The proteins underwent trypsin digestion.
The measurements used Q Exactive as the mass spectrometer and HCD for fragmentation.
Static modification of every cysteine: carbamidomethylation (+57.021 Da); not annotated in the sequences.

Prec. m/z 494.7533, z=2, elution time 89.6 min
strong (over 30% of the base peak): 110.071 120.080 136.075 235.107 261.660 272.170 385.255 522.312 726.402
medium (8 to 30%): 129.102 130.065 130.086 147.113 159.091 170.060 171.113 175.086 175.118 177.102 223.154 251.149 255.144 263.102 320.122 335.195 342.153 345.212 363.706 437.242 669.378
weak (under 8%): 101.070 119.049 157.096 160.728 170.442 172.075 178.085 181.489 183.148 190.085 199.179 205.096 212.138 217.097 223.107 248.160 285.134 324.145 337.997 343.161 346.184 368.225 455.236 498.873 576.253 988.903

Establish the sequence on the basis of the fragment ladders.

At charge 2+, a precursor m/z of 494.7533 gives a neutral mass of 987.492 Da.

Here is the y series, read from the C-terminus and starting from water plus a proton (19.018):
y1 175.118: +156.100 = R
y2 272.170: +97.052 = P
y3 385.255: +113.085 = L/I
y4 522.312: +137.057 = H
y5 669.378: +147.066 = F
y6 726.402: +57.024 = G
Between the last y ion and the whole peptide (MH+): 262.10 = perhaps D + F, or M + M (order unknown)

We read the b series from the N-terminus, starting from a proton (1.007):
b2 263.102: +262.095 = perhaps D + F, or M + M (order unknown)
b3 320.122: +57.020 = G

The steps fix {262.095}GFHLPR, where a mass stands for residues that they leave open. L stands for leucine or isoleucine, which have the same mass.

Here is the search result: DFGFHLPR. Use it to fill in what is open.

DF weighs 262.095, for the gap of 262.095.
Peptide mass: 987.493 Da (calculated).

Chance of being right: 99%
Assignments: 235.107 -> a2; 120.080 -> imm. F; 110.071 -> imm. H; 261.660 -> y4(2+); 522.312 -> y4; 272.170 -> y2; 726.402 -> y6; 385.255 -> y3; 263.102 -> b2; 363.706 -> y6(2+); 175.118 -> y1; 342.153 -> int. GFH; 320.122 -> b3; 437.242 -> y7(2+); 335.195 -> y5(2+); 251.149 -> int. HL; 669.378 -> y5; 177.102 -> int. FG-CO; 255.144 -> y2-NH3; 223.154 -> int. HL-CO; 455.236 -> int. GFHL; 205.096 -> int. FG; 285.134 -> int. FH; 368.225 -> y3-NH3